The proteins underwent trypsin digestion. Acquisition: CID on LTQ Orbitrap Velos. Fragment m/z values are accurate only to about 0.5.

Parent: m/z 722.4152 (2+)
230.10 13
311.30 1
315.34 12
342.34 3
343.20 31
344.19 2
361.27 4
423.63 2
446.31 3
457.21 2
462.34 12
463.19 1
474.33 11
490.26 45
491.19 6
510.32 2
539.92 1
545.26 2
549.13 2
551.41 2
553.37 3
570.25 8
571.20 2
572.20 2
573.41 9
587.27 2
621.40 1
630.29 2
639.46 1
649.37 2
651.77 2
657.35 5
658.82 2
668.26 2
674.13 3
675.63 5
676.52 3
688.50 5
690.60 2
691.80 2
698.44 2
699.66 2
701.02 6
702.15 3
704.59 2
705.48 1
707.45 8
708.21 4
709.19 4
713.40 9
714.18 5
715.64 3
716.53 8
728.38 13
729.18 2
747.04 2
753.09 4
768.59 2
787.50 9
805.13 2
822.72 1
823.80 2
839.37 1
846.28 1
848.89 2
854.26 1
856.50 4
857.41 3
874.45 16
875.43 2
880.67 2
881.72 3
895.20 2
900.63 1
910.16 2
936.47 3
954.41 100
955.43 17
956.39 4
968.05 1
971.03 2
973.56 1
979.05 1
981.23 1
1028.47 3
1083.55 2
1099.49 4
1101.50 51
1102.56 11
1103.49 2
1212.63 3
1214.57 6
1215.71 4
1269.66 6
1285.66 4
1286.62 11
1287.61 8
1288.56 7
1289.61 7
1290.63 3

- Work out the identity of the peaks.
  y(6) at 570.25; y(7) at 657.35; y(8) at 728.38; y(10) at 954.41; y(11) at 1101.50; y(11)^2 at 551.41; b(1) at 343.20; b(2) at 490.26; b(4) at 716.53; b(5) at 787.50; b(6) at 874.45; b(8) at 1028.47; b(9) at 1099.49; b(10) at 1212.63; b(11) at 1269.66; y(10)-H2O at 936.47; b(6)-H2O at 856.50; a(1) at 315.34; a(2) at 462.34; a(4) at 688.50; parent-H2O^2 at 713.40; b(2) isotope at 491.19; y(6) isotope at 571.20; y(8) isotope at 729.18; b(6) isotope at 875.43; y(10) isotope at 955.43; y(11) isotope at 1102.56

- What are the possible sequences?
  1. (tmt)-LFPEASPGALGR - 99%

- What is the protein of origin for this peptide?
  Sushi, von Willebrand factor type A, EGF and pentraxin domain-containing protein 1 (Svep1, A2AVA0), residues 34 to 45.

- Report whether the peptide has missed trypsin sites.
  It has none.